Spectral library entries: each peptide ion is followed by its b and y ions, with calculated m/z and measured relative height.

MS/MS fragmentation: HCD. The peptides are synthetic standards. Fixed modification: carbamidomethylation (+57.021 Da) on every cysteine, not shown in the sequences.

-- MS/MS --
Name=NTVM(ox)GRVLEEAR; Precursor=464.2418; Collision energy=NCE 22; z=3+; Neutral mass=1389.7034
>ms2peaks
[175.119,2] [y1]|[188.103,13] [y3(2+)]|[216.098,17] [b2]|[246.156,5] [y2]|[309.166,1] [y5(2+)]|[315.166,2] [b3]
[375.199,2] [y3]|[387.700,1] [b7(2+)]|[462.202,1] [b4]|[465.262,17] [y8(2+)]|[504.241,9] [y4]|[538.779,53] [y9(2+)]
[573.285,1] [b10(2+)]|[588.314,100] [y10(2+)]|[617.325,3] [y5]|[638.838,19] [y11(2+)]|[774.393,1] [b7]

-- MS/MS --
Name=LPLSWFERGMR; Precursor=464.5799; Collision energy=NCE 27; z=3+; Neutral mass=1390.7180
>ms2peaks
[175.119,2] [y1]|[211.144,12] [b2]|[260.145,2] [y4(2+)]|[324.228,1] [b3]|[324.666,1] [y5(2+)]|[363.181,1] [y3]
[398.200,3] [y6(2+)]|[491.240,7] [y7(2+)]|[519.282,1] [y4]|[534.756,71] [y8(2+)]|[591.298,86] [y9(2+)]|[639.824,100] [y10(2+)]
[744.408,1] [b6]

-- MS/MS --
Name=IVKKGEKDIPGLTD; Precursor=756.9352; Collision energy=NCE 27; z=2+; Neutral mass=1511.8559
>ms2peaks
[134.045,2] [y1]|[213.160,12] [b2]|[235.092,22] [y2]|[341.255,3] [b3]|[348.177,3] [y3]|[469.350,8] [b4]
[502.251,100] [y5]|[506.314,4] [b9(2+)]|[526.371,3] [b5]|[554.840,7] [b10(2+)]|[583.351,19] [b11(2+)]|[586.812,3] [y11(2+)]
[615.335,12] [y6]|[639.893,73] [b12(2+)]|[650.859,41] [y12(2+)]|[655.414,6] [b6]|[690.417,52] [b13(2+)]|[700.393,6] [y13(2+)]
[730.362,5] [y7]|[783.509,4] [b7]|[858.457,3] [y8]|[898.536,12] [b8]|[1011.620,64] [b9]|[1044.521,19] [y10]
[1165.694,5] [b11]|[1172.616,15] [y11]|[1278.778,10] [b12]|[1300.711,6] [y12]

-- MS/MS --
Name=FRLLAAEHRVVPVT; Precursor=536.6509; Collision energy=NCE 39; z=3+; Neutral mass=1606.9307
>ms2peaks
[110.071,5] [H immonium]|[120.066,35] [y1]|[219.134,2] [y2]|[265.676,1] [b4(2+)]|[301.195,1] [b5(2+)]|[304.177,7] [b2]
[316.187,5] [y3]|[336.713,1] [b6(2+)]|[401.235,1] [b7(2+)]|[417.261,5] [b3]|[469.764,3] [b8(2+)]|[530.345,8] [b4]
[539.804,14] [y10(2+)]|[547.815,100] [b9(2+)]|[597.349,64] [b10(2+)]|[601.382,13] [b5]|[646.883,84] [b11(2+)]|[670.425,1] [y6]
[672.419,10] [b6]|[695.409,10] [b12(2+)]|[730.938,51] [y13(2+)]|[744.944,5] [b13(2+)]|[801.462,18] [b7]|[807.484,1] [y7]
[938.521,3] [b8]

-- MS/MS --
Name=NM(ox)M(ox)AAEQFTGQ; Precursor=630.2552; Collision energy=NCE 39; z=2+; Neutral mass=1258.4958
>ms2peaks
[147.076,100] [y1]|[204.098,75] [y2]|[262.086,37] [b2]|[305.146,14] [y3]|[409.121,29] [b3]|[452.214,1] [y4]
[480.158,35] [b4]|[551.195,25] [b5]|[680.238,12] [b6]|[808.296,6] [b7]

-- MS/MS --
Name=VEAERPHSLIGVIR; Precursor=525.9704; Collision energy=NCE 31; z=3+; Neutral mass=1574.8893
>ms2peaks
[175.119,3] [y1]|[229.118,13] [b2]|[279.192,1] [y5(2+)]|[288.203,1] [y2]|[293.153,1] [b5(2+)]|[300.155,1] [b3]
[341.680,1] [b6(2+)]|[387.271,1] [y3]|[410.209,4] [b7(2+)]|[429.198,1] [b4]|[444.293,12] [y4]|[447.780,1] [y8(2+)]
[453.725,8] [b8(2+)]|[510.267,3] [b9(2+)]|[557.377,11] [y5]|[566.809,1] [b10(2+)]|[574.357,6] [y10(2+)]|[585.299,1] [b5]
[595.320,2] [b11(2+)]|[638.878,8] [y11(2+)]|[644.854,1] [b12(2+)]|[670.461,5] [y6]|[674.396,100] [y12(2+)]|[682.352,1] [b6]
[701.396,1] [b13(2+)]|[738.918,70] [y13(2+)]|[757.493,6] [y7]|[819.411,2] [b7]|[894.552,1] [y8]|[906.443,1] [b8]
[991.605,3] [y9]|[1019.527,1] [b9]|[1189.632,1] [b11]

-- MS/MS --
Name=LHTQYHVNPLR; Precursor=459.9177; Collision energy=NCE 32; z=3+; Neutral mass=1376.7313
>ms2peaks
[175.119,39] [y1]|[193.132,4] [y3(2+)]|[251.150,79] [b2]|[288.203,5] [y2]|[352.198,4] [b3]|[368.217,36] [y6(2+)]
[385.256,66] [y3]|[390.693,15] [b6(2+)]|[449.748,21] [y7(2+)]|[480.257,5] [b4]|[497.249,5] [b8(2+)]|[499.299,100] [y4]
[513.778,3] [y8(2+)]|[564.301,52] [y9(2+)]|[598.367,89] [y5]|[643.320,14] [b5]|[735.426,43] [y6]|[780.379,4] [b6]
[898.489,38] [y7]|[1026.548,6] [y8]|[1127.596,3] [y9]

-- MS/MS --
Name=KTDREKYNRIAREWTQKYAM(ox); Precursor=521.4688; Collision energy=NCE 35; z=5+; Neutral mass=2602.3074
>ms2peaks
[166.053,100] [y1]|[173.092,15] [b3(2+)]|[230.150,1] [b2]|[237.090,17] [y2]|[345.177,1] [b3]|[400.154,2] [y3]
[518.265,76] [b8(2+)]|[554.301,3] [b13(3+)]|[596.315,1] [b9(2+)]|[630.321,3] [b5]|[650.010,6] [b15(3+)]|[658.672,2] [y15(3+)]
[692.696,23] [b16(3+)]|[701.686,2] [y16(3+)]|[706.853,2] [y11(2+)]|[735.394,9] [b17(3+)]

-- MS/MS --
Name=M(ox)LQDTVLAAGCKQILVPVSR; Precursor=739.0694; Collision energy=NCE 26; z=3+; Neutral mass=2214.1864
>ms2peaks
[175.119,2] [y1]|[229.640,3] [y4(2+)]|[261.127,32] [b2]|[389.185,19] [b3]|[458.272,44] [y4]|[504.212,9] [b4]
[557.341,22] [y5]|[605.260,4] [b5]|[628.861,8] [y11(2+)]|[664.379,21] [y12(2+)]|[670.425,27] [y6]|[699.898,25] [y13(2+)]
[704.328,3] [b6]|[716.850,8] [b13(2+)]|[756.440,35] [y14(2+)]|[773.392,8] [b14(2+)]|[783.509,10] [y7]|[805.974,20] [y15(2+)]
[817.412,3] [b7]|[856.498,27] [y16(2+)]|[911.567,4] [y8]|[914.011,79] [y17(2+)]|[959.487,3] [b9]|[978.041,100] [y18(2+)]
[1016.508,8] [b10]|[1034.583,16] [y19(2+)]